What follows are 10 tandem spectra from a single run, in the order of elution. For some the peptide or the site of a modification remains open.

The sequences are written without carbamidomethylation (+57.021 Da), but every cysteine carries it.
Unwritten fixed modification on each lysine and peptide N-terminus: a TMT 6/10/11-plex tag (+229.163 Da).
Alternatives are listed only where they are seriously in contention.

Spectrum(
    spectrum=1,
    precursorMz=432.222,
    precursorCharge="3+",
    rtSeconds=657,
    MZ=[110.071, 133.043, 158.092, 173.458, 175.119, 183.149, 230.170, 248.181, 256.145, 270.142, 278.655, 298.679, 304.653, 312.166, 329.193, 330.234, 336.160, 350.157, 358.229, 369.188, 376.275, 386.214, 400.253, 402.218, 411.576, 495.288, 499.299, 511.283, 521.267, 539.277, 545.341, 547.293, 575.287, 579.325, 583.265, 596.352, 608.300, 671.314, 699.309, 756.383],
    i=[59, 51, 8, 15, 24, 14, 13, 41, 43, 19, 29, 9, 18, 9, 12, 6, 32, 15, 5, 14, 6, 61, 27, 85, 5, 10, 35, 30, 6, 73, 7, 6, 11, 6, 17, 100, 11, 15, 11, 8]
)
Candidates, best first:
- GDHCPLGPGR, 0.99
Elemental formula: C51[13C]4H88N17[15N]O16S
Residues whose order the peaks leave open: G1-D2, P8-G9
Assigned peaks:
110.071,imm. H
133.043,imm. C(cam)
158.092,y(1)-NH3+
175.119,y(1)+
230.170,tag ion
270.142,b(3)++
298.679,y(6)++
312.166,y(3)-NH3+
329.193,y(3)+
350.157,b(4)++
369.188,y(4)-NH3+
386.214,y(4)+
402.218,b(2)+
499.299,y(5)+
511.283,a(3)+
521.267,b(3)-H2O+
539.277,b(3)+
579.325,y(6)-NH3+
596.352,y(6)+
671.314,a(4)+
699.309,b(4)+
756.383,y(7)+

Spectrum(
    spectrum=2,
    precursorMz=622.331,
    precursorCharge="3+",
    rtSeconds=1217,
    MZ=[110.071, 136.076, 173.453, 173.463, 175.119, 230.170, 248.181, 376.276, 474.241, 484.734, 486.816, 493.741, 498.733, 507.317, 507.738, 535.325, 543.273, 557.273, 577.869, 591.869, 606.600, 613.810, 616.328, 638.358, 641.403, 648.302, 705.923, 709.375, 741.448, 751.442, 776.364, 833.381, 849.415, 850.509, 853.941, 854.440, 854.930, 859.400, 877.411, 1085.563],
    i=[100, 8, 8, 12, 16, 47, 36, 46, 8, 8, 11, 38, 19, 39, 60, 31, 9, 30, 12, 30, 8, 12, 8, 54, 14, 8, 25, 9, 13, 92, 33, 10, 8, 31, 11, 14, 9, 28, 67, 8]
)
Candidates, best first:
- EDSSQTHVLMMK via the M+1 peak, 0.99
Elemental formula: C73[13C]8H136N18[15N]2O25S2
Residues whose order the peaks leave open: E1-D2
Assigned peaks:
110.071,imm. H
230.170,tag ion
376.276,y(1)+
474.241,b(2)+
498.733,b(7)-H2O++
507.317,y(2)+
507.738,b(7)++
557.273,b(8)++
613.810,b(9)++
638.358,y(3)+
648.302,b(4)+
751.442,y(4)+
776.364,b(5)+
849.415,a(6)+
850.509,y(5)+
859.400,b(6)-H2O+
877.411,b(6)+

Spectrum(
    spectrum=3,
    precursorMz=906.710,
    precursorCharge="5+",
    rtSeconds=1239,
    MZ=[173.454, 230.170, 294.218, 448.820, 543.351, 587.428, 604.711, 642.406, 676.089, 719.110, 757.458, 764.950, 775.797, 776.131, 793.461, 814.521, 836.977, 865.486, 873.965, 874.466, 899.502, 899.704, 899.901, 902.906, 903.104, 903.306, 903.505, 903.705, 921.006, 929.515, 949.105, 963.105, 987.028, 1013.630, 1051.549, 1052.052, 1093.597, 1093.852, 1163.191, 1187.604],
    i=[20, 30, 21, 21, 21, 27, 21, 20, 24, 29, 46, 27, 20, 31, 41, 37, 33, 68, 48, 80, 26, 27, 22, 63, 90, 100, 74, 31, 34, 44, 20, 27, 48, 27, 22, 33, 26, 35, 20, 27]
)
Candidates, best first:
- KPLVTGSKEPSITQGNTEDQGSGPSETKPVVSISR via the M+2 peak, 0.90
Elemental formula: C184[13C]16H336N48[15N]4O65
Residues whose order the peaks leave open: P2-V4, T5-E9, P10-S11, G15-N16, P24-K28, P29-R35
Assigned peaks:
230.170,tag ion
294.218,b(1)++
448.820,b(4)++
543.351,b(9)+++
587.428,b(1)+
604.711,b(11)+++
642.406,b(12)+++
676.089,b(13)+++
757.458,y(7)+
764.950,y(12)++
775.797,b(16)+++
776.131,b(16)+++ 13C
793.461,y(13)++
814.521,b(9)++
836.977,y(14)++
865.486,y(15)++
902.906,precursor-NH3^5
903.104,precursor-NH3^5 13C
903.306,precursor-NH3^5 13C2
903.505,precursor-NH3^5 13C3
921.006,y(16)-NH3++
929.515,y(16)++
963.105,b(12)++
987.028,y(17)++
1013.630,b(13)++
1051.549,y(18)++
1052.052,y(18)++ 13C
1163.191,b(16)++
1187.604,y(21)++

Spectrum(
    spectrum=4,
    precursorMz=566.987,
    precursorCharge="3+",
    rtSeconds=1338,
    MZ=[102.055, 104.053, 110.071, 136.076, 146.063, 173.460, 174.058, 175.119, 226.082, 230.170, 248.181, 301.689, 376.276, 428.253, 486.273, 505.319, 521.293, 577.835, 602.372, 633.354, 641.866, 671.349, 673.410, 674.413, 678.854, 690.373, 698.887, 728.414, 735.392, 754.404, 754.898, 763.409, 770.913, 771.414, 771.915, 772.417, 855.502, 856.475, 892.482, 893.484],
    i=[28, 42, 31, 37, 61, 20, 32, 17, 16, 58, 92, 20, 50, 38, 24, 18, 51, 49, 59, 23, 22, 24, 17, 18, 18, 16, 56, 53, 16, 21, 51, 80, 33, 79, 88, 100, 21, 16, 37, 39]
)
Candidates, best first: unassigned

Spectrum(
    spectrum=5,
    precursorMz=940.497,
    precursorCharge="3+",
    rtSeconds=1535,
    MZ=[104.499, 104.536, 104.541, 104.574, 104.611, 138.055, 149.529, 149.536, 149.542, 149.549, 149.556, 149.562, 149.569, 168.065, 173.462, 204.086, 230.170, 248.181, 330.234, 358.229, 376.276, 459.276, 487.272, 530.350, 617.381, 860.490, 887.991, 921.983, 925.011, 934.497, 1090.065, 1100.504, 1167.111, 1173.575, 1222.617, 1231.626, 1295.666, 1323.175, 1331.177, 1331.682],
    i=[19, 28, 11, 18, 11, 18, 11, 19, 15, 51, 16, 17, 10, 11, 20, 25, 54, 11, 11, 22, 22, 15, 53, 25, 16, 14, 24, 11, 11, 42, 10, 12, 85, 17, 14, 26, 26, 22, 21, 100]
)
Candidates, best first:
- QEPGSNEEIKEFAAGYNVK and a sodium ion in place of a proton (+21.982 Da), position not fixed by the fragments, 0.40
Assigned peaks:
230.170,tag ion
330.234,a(1)+
358.229,b(1)+
376.276,y(1)+
459.276,a(2)+
487.272,b(2)+
860.490,y(11)++
925.011,y(12)++
934.497,precursor-H2O+++
1090.065,y(15)++
1100.504,b(8)+
1167.111,y(17)++
1222.617,b(18)++
1231.626,y(18)++

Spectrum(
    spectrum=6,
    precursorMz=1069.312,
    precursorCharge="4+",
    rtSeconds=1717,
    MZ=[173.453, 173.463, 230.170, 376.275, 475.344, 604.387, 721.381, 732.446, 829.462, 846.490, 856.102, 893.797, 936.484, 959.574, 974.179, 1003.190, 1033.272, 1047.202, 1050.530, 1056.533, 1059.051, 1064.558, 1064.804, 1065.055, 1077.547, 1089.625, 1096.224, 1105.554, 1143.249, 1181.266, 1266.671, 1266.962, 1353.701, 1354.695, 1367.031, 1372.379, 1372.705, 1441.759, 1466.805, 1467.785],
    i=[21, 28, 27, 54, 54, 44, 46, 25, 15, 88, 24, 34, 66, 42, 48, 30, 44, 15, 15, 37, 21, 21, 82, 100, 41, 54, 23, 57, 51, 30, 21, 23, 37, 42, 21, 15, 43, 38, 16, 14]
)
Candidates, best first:
- CTESEEEEVTKGKENQLQLSCFINQEVK via the M+1 peak, 0.85
Elemental formula: C171[13C]16H306N42[15N]4O62S2
Residues whose order the peaks leave open: C1-Q16
Assigned peaks:
230.170,tag ion
376.275,y(1)+
475.344,y(2)+
604.387,y(3)+
732.446,y(4)+
829.462,y(5)-NH3+
846.490,y(5)+
856.102,b(16)+++
893.797,b(17)+++
936.484,b(18)+++
959.574,y(6)+
974.179,b(19)+++
1003.190,b(20)+++
1056.533,b(21)+++
1064.558,precursor-H2O++++
1064.804,precursor-NH3++++
1065.055,precursor-NH3++++ 13C
1105.554,b(22)+++
1143.249,b(23)+++
1181.266,b(24)+++
1266.671,y(8)+
1266.962,b(26)+++
1353.701,y(9)+
1354.695,y(9)+ 13C

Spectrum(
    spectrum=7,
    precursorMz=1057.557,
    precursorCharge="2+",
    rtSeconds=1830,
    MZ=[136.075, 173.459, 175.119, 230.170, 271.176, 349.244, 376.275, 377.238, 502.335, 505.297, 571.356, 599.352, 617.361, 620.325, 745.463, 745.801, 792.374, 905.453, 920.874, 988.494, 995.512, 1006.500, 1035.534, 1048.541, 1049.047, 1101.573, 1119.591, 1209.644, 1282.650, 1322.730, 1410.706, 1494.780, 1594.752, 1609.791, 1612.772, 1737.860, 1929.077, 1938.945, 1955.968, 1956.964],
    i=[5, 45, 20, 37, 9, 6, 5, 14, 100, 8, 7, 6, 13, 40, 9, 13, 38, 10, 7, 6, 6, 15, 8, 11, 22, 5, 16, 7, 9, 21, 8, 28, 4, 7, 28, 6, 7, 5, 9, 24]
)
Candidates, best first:
- FQDGDLTLYQSN(+0.98)TILR, 0.99
Elemental formula: C91[13C]4H149N22[15N]O31
Residues whose order the peaks leave open: G4-D5, T13-L15
Assigned peaks:
136.075,imm. Y
175.119,y(1)+
230.170,tag ion
271.176,y(2)-NH3+
349.244,a(1)+
377.238,b(1)+
502.335,y(4)+
505.297,b(2)+
599.352,y(5)-H2O+
617.361,y(5)+
620.325,b(3)+
792.374,b(5)+
905.453,b(6)+
988.494,b(7)-H2O+
995.512,y(8)+
1006.500,b(7)+
1048.541,precursor-H2O++
1049.047,precursor-NH3++
1101.573,b(8)-H2O+
1119.591,b(8)+
1209.644,y(10)+
1282.650,b(9)+
1322.730,y(11)+
1410.706,b(10)+
1494.780,y(13)+
1594.752,b(12)-H2O+
1609.791,y(14)+
1612.772,b(12)+
1737.860,y(15)+

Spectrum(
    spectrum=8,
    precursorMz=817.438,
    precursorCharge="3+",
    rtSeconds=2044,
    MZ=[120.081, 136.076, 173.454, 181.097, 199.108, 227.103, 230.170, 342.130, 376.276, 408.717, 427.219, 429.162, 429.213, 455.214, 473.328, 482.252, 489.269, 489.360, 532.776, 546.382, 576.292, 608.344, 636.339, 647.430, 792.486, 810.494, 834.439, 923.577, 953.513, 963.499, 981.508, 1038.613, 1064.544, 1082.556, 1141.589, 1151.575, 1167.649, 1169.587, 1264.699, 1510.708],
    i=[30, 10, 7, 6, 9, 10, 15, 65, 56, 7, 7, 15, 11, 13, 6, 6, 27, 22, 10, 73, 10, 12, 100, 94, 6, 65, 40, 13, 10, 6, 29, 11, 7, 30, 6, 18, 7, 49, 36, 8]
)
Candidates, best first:
- GAMFPTFTSP(+15.99)EDLYTGIK via the M+1 peak, 0.90
Elemental formula: C107[13C]8H175N21[15N]2O33S
Residues whose order the peaks leave open: G1-M3, P5-T6
Assigned peaks:
120.081,imm. F
136.076,imm. Y
181.097,int. PT-H2O
199.108,int. PT
230.170,tag ion
376.276,y(1)+
489.269,b(3)+
489.360,y(2)+
546.382,y(3)+
608.344,a(4)+
636.339,b(4)+
647.430,y(4)+
792.486,y(5)-H2O+
810.494,y(5)+
834.439,b(6)+
923.577,y(6)+
953.513,a(7)+
963.499,b(7)-H2O+
981.508,b(7)+
1038.613,y(7)+
1064.544,b(8)-H2O+
1082.556,b(8)+
1141.589,a(9)+
1151.575,b(9)-H2O+
1167.649,y(8)+
1169.587,b(9)+

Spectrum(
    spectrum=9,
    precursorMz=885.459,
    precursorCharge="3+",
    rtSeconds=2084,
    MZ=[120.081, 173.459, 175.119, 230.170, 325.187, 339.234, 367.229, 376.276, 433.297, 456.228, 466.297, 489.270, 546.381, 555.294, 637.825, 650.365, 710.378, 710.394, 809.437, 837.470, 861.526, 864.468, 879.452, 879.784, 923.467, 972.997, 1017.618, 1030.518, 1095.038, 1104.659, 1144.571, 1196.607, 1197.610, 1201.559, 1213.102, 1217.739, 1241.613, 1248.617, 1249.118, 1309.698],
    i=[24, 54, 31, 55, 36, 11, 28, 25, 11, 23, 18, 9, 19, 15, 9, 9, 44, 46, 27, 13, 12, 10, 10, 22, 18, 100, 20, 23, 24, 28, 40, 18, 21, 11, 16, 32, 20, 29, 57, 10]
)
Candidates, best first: unidentified

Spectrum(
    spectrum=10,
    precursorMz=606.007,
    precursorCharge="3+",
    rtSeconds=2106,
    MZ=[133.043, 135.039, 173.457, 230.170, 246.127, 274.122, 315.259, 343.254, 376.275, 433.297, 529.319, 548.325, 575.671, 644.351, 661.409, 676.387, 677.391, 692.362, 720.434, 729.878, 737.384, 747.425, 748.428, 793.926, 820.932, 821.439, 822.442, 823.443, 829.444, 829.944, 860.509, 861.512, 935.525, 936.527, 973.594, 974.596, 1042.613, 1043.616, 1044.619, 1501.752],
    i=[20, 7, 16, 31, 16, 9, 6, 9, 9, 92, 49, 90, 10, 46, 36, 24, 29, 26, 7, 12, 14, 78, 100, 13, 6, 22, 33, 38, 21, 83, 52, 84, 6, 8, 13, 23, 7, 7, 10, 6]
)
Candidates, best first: no reliable match

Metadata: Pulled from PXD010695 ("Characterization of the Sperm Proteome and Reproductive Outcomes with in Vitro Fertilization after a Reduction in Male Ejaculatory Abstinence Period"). The sample was prepared from Homo sapiens. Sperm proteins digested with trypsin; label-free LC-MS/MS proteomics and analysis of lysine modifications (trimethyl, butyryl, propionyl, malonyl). Recorded for this sample: material: sperm from semen; clinical group: normal. The proteins underwent trypsin digestion. The instrument was Orbitrap Fusion, and the fragmentation method was HCD.